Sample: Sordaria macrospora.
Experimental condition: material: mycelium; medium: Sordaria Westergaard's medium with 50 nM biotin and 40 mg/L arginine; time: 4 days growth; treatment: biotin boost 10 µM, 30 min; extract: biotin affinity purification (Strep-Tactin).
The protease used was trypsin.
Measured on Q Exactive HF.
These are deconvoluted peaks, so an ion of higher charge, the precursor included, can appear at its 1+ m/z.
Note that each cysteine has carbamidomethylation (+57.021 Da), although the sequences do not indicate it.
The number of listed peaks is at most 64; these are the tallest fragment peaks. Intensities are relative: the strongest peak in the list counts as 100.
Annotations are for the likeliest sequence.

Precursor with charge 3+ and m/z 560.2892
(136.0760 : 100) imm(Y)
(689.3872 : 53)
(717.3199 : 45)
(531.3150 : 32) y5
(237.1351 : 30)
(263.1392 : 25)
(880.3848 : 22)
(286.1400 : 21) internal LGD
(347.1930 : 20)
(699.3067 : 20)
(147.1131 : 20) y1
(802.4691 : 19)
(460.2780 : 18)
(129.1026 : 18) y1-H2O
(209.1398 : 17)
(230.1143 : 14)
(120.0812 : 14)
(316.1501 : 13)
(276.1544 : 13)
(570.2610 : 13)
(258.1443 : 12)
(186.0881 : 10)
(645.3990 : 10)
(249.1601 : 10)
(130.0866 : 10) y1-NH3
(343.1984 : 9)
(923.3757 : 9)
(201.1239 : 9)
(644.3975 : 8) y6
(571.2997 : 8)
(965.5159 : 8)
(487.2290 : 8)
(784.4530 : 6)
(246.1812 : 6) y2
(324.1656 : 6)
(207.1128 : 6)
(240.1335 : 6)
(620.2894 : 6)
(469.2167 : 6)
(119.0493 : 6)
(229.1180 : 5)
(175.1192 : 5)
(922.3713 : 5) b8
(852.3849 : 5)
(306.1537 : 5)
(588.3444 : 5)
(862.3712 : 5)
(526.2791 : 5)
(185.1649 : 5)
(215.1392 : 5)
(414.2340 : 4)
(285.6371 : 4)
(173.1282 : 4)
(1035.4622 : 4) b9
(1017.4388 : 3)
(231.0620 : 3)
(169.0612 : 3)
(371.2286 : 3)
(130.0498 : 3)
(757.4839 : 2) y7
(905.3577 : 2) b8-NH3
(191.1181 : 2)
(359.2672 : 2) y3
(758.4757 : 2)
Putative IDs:
  KAYEEAN(deam)DLLGDIVK (weak, 60%)
Precursor neutral mass: 1677.846 Da